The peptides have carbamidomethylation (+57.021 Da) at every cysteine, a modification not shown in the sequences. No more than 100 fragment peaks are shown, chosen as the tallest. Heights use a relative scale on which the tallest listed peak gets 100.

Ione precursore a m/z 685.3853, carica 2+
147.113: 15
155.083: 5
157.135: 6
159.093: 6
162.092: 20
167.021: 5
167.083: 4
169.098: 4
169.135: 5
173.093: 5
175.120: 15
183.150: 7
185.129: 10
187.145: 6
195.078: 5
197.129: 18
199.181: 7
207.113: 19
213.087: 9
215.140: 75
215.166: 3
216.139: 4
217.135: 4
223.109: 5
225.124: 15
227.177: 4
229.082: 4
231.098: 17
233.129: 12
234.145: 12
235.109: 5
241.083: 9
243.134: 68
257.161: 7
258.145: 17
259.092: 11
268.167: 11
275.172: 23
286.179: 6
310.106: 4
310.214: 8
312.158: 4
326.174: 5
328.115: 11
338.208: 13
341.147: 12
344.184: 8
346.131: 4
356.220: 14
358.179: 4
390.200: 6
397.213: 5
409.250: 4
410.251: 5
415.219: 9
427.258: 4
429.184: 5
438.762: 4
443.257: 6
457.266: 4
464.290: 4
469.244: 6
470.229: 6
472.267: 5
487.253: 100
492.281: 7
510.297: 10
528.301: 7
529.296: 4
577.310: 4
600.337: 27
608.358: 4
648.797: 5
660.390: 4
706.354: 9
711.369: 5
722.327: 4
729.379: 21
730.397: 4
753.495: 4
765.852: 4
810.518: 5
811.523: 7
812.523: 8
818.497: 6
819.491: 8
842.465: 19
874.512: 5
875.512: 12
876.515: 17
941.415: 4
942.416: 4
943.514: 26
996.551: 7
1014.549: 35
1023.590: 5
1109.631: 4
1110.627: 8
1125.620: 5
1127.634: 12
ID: ELIATLELPDQK
P(correct): 0.99
Mods: none
Formula: C61H104N14O21
Calculated monoisotopic mass: 1368.7500 Da
Mass error: +4.4 ppm
Bond coverage: 10 of 11
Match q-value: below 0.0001
Measured neutral mass: 1368.756 Da
Peak annotations:
147.113: y1
155.083: int(AT-H2O)
157.135: int(IA-CO)
173.093: int(AT)
185.129: int(IA)
199.181: int(LI-CO)
213.087: int(PD)
215.140: a2
225.124: b2-H2O
227.177: int(LI)
243.134: b2
257.161: y2-H2O
258.145: y2-NH3
268.167: int(IAT-H2O)
275.172: y2
286.179: int(IAT)
326.174: int(LPD)
338.208: b3-H2O
341.147: int(PDQ)
344.184: int(TLE)
356.220: b3
390.200: y3
409.250: b4-H2O
415.219: int(ATLE)
427.258: b4
457.266: int(TLEL)
469.244: y4-H2O
470.229: y4-NH3
487.253: y4
510.297: b5-H2O
528.301: b5
600.337: y5
711.369: y6-H2O
729.379: y6
842.465: y7
943.514: y8
1014.549: y9
1109.631: y10-H2O
1127.634: y10

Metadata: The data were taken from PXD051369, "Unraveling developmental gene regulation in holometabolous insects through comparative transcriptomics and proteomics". Organism of origin: Bombyx mori. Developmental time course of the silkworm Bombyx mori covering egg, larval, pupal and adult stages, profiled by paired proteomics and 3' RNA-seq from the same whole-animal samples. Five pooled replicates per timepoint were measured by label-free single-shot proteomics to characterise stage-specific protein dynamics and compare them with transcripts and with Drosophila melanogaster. Sample details: material: whole animal; time: pupa, day 3 post-pupation; stage: pupa. The proteins underwent trypsin digestion. Instrument and fragmentation method: Orbitrap Exploris 480, HCD.